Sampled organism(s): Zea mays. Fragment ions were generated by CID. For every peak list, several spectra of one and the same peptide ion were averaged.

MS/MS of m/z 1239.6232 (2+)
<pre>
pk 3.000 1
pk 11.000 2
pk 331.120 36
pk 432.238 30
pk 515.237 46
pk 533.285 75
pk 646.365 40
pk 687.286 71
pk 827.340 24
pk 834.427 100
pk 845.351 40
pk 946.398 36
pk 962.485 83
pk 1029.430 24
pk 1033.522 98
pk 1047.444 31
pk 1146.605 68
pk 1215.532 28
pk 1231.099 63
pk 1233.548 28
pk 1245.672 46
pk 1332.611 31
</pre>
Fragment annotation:
  432.24 y4
  533.29 y5
  646.37 y6
  834.43 y8
  962.49 y9
  1033.52 y10
  1146.61 y11
  1245.67 y12
  331.12 b3
  515.24 b5
  687.29 b7
  845.35 b9
  946.40 b10
  1047.44 b11
  1233.55 b13
  1332.61 b14
  827.34 b9-H2O
  1029.43 b11-H2O
  1215.53 b13-H2O
  1231.10 precursor-NH3++
Potential peptides:
  TNDLAGDGTTTSVVLAQGMITEGVK - high, 99%
Chemical formula: C103H176N28O40S | Order not fixed by the main ion series: T1-D3, L4-A5, G6-D7, G8-T9, S12-V13, G18-M19, E22-K25